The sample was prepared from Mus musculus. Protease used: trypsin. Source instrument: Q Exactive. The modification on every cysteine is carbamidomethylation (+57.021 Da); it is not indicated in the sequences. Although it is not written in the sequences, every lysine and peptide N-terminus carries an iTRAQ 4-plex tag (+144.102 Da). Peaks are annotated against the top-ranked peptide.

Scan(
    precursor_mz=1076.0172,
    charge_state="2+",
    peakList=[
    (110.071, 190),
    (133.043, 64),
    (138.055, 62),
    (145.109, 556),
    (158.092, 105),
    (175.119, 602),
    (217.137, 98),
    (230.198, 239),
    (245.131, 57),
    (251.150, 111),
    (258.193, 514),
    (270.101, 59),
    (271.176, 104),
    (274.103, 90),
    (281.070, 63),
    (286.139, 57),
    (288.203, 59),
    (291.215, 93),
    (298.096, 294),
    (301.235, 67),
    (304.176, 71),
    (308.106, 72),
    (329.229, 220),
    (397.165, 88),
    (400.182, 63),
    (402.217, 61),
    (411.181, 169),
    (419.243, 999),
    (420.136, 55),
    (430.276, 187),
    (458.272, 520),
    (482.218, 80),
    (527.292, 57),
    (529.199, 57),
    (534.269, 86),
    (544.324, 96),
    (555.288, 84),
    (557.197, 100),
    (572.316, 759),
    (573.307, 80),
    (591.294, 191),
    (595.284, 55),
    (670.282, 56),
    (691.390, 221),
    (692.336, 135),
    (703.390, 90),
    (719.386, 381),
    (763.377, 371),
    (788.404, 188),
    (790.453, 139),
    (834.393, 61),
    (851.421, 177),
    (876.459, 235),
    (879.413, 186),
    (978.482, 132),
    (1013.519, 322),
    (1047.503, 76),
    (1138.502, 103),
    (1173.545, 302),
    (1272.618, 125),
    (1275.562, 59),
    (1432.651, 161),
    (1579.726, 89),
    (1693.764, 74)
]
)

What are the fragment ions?
ion	m/z
y1 +R	175.119
y2 +L	288.203
y3 +M	419.243
y4 +D	534.269
y5 +G	591.294
y6 +T	692.336
y7 +A	763.377
y8 +L	876.459
y9 +H	1013.519
y10 +C	1173.545
y11 +V	1272.618
y12 +C	1432.651
y13 +F	1579.726
y14 +N	1693.764
b1 +L	258.193
b2 +A	329.229
b3 +E	458.272
b4 +N	572.316
b5 +F	719.386
b6 +C	879.413
b7 +V	978.482
b8 +C	1138.502
b9 +H	1275.562
y1-NH3	158.092
y2-NH3	271.176
y3-NH3	402.217
b4-NH3	555.288
a1	230.198
a2	301.235
a3	430.276
a4	544.324
a5	691.390
a6	851.421
int(ML-CO)	217.137
int(ML)	245.131
int(HL)	251.150
int(CH-CO)	270.101
int(TGD)	274.103
int(CH)	298.096
int(FC)	308.106
int(VCH)	397.165
int(CHL)	411.181
int(CVC)	420.136
int(CHLA)	482.218
int(CVCH)	557.197
Imm-H	110.071
Imm-C(cam)	133.043
whole tag	145.109

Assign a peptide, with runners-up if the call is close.
LAENFCVCHLATGDMLR - 0.99

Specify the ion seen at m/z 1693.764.
The signal at m/z 1693.764 is annotated y14: the last 14 residues (NFCVCHLATGDMLR), charge 1+.